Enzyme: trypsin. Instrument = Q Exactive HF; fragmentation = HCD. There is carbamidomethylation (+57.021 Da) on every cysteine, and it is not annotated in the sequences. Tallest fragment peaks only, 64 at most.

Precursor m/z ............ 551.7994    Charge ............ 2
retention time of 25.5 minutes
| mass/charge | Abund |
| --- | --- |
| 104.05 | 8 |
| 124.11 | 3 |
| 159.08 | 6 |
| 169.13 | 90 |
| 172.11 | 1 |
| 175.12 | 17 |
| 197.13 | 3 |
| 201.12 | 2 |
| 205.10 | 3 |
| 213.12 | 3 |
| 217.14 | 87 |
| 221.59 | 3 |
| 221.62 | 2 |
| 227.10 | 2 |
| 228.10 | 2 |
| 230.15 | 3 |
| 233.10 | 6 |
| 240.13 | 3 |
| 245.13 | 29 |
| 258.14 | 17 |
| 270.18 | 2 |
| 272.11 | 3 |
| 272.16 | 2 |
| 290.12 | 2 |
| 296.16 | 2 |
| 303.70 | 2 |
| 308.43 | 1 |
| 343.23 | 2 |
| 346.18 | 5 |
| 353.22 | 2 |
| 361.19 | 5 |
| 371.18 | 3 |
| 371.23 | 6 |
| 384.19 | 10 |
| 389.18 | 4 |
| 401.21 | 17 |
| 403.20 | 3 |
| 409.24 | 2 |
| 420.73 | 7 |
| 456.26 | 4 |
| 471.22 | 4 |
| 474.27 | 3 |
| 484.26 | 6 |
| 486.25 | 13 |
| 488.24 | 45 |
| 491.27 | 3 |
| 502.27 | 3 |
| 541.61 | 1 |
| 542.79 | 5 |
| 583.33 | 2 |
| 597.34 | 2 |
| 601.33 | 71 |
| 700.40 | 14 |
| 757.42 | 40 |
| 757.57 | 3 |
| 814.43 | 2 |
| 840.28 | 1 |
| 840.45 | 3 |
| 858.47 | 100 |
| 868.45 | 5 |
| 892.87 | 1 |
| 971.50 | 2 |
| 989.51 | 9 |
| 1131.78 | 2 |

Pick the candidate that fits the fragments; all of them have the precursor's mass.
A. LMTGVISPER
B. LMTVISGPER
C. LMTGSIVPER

A - LMTGVISPER. Matched b and y ions by option: 12 for A, 7 for B and 9 for C.

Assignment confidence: confident
Ions assigned:
  104.05 immonium M
  159.08 int TG
  175.12 y(1)+
  201.12 int IS
  205.10 int MT-CO
  217.14 a(2)+
  227.10 int PE
  233.10 int MT
  240.13 int TGV-H2O
  245.13 b(2)+
  258.14 int TGV
  270.18 int GVI
  272.11 int MTG-H2O
  290.12 int MTG
  346.18 b(3)+
  371.23 int TGVI
  384.19 y(3)-NH3+
  389.18 int MTGV
  401.21 y(3)+
  403.20 b(4)+
  420.73 y(8)-H2O++
  471.22 y(4)-NH3+
  474.27 a(5)+
  484.26 b(5)-H2O+
  486.25 y(9)-H2O++
  488.24 y(4)+
  502.27 b(5)+
  542.79 prec-H2O++
  597.34 b(6)-H2O+
  601.33 y(5)+
  700.40 y(6)+
  757.42 y(7)+
  840.45 y(8)-H2O+
  858.47 y(8)+
  971.50 y(9)-H2O+
  989.51 y(9)+